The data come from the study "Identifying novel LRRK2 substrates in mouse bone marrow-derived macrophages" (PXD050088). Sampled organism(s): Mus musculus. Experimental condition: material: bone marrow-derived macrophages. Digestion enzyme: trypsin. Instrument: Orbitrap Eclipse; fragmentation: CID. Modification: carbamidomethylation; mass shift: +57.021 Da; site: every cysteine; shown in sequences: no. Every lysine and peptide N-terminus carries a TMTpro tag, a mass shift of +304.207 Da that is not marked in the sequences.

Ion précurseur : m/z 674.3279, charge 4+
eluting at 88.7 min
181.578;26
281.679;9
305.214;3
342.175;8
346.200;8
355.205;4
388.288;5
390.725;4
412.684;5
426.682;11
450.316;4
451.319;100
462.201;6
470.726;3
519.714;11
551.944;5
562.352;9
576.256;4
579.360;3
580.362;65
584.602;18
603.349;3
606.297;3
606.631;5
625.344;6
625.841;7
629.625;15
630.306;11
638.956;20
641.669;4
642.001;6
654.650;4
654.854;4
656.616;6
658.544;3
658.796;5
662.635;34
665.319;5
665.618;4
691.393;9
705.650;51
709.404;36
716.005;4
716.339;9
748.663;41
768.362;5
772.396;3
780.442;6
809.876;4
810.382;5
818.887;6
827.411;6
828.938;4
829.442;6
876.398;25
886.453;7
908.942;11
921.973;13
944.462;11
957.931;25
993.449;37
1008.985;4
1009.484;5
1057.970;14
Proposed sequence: HDS[Phospho]GAADLERVTDYAEEK, probability 99%
Mods: phosphorylation on S3; Theoretical neutral mass: 2693.2831 Da; Backbone bonds with an ion: 11 of 17; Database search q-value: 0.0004; Source protein: Huntingtin-interacting protein K (Hypk, Q9CR41); Position in protein: 28-45; Species: Mus musculus; Observed mass: 2693.282 Da
Assignments: 281.679 -> y2-H2O^2; 305.214 -> cleaved tag; 342.175 -> b4-H3PO4^2; 346.200 -> y3-H2O^2; 355.205 -> y3^2; 390.725 -> y4^2; 426.682 -> b5^2; 451.319 -> y1; 462.201 -> b6^2; 470.726 -> b7-H3PO4^2; 519.714 -> b7^2; 562.352 -> y2-H2O; 576.256 -> b8^2; 580.362 -> y2; 584.602 -> b13^3; 638.956 -> b14^3; 662.635 -> b15^3; 691.393 -> y3-H2O; 705.650 -> b16^3; 709.404 -> y3; 748.663 -> b17^3; 768.362 -> b11^2; 772.396 -> y10^2; 780.442 -> y4; 809.876 -> b12-H2O^2; 810.382 -> b12-H2O^2 iso1; 818.887 -> b12^2; 827.411 -> b13-H3PO4^2; 828.938 -> y11^2; 829.442 -> y11^2 iso1; 876.398 -> b13^2; 886.453 -> y12^2; 908.942 -> b14-H3PO4^2; 921.973 -> y13^2; 944.462 -> b15-H3PO4^2; 957.931 -> b14^2; 993.449 -> b15^2; 1008.985 -> b16-H3PO4^2; 1009.484 -> b16-H3PO4^2 iso1; 1057.970 -> b16^2